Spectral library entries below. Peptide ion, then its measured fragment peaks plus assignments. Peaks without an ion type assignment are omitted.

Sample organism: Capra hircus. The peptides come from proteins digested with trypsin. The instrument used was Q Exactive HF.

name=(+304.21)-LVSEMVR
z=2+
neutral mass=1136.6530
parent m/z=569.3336
                  mz    RelativeIntensity                label
             102.055                  161                imm E
             104.053                  234                imm M
             112.088                  156            imm R-NH3
             158.093                  211               y1-NH3
             175.119                  999                   y1
             257.162                  210               y2-NH3
             274.189                   99                   y2
             348.123                  184             int(SEM)
             388.202                  113               y3-NH3
             390.298                  194                   a1
             405.229                  248                   y3
             418.293                  560                   b1
             447.189                  135            int(VSEM)
             517.364                  178                   b2
             534.268                   82                   y4
             586.382                   89               b3-H2O
             604.395                  132                   b3
             621.301                  443                   y5
             715.427                   93               b4-H2O
             720.369                  627                   y6
             733.438                  344                   b4
             864.483                  142                   b5
Est. probability: 99%

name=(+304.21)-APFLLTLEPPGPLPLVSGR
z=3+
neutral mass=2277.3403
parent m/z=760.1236
                  mz    RelativeIntensity                label
             155.082                  225              int(PG)
             175.119                   98                   y1
             183.149                  241           int(PL-CO)
             187.144                  121           int(LT-CO)
             197.128                   82          int(LT-H2O)
             211.144                  133              int(PL)
             215.140                  128              int(LT)
             217.135                   70           int(PF-CO)
             245.128                   77              int(PF)
             252.135                  155             int(PPG)
             305.212                   68           intact tag
             310.212                  111             int(PLV)
             314.692                   65                 y6++
             358.213                  126             int(PFL)
             365.220                  132            int(PGPL)
             376.245                  999                   b1
             496.798                  140                y10++
             531.325                   95                   y5
             545.324                  486                y11++
             620.365                  613                   b3
             628.378                  702                   y6
             733.454                  526                   b4
             838.511                  159                   y8
             846.541                  150                   b5
             895.531                  480                   y9
             929.577                  208               b6-H2O
             992.592                  354                  y10
            1089.642                  601                  y11
Est. probability: 90%

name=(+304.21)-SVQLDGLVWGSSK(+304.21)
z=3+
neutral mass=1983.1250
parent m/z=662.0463
                  mz    RelativeIntensity                label
             101.071                   72                imm Q
             159.092                  999                imm W
             229.119                   32              int(LD)
             244.108                   66              int(WG)
             286.141                   69             int(LDG)
             305.209                  102           intact tag
             357.174                   24             int(QLD)
             392.241                  217                   b1
             451.314                  198                   y1
             463.314                   54                   a2
             473.297                   81               b2-H2O
             491.309                  271                   b2
             538.346                  176                   y2
             591.374                   49                   a3
             619.368                  472                   b3
             625.378                  189                   y3
             664.387                   59               y4-H2O
             682.400                  471                   y4
             732.451                  133                   b4
             847.479                  272                   b5
             850.466                   28               y5-H2O
             868.479                  236                   y5
             886.492                   26               b6-H2O
             904.500                  859                   b6
             967.551                   40                   y6
             989.589                  220                   a7
             999.572                   27               b7-H2O
            1017.584                  424                   b7
            1088.651                   27                   a8
            1116.656                  133                   b8
Est. probability: 99%

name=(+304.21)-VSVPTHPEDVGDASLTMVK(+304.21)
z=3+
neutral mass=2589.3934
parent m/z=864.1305
                  mz    RelativeIntensity                label
             110.071                  999                imm H
             157.097                   53              int(VG)
             199.108                  127              int(PT)
             227.103                  128              int(PE)
             318.155                   46         int(PTH-H2O)
             336.167                   51             int(PTH)
             342.130                  440             int(PED)
             376.282                   82                   a1
             404.277                  564                   b1
             441.199                   65            int(PEDV)
             451.315                  451                   y1
             463.275                   74                 b6++
             473.300                  178               b2-H2O
             491.309                  363                   b2
             550.381                  157                   y2
             562.389                  100                   a3
             572.367                  303               b3-H2O
             576.322                   46                 b8++
             590.379                  539                   b3
             613.246                  133          int(PEDVGD)
             633.834                  237                 b9++
             677.291                   69          int(PTHPED)
             681.428                  107                   y3
             683.371                   69                b10++
             769.391                  137                b12++
             770.472                  159               b5-H2O
             782.474                  161                   y4
             788.480                  223                   b5
             804.916                   56                b13++
             839.421                   78            b14-H2O++
             839.926                   90    b14-H2O++ isotope
             848.423                   48                b14++
             848.928                   57        b14++ isotope
             897.544                  102                   a6
             925.536                  186                   b6
             982.583                   49                   y6
            1053.643                   51                   y7
Est. probability: 99%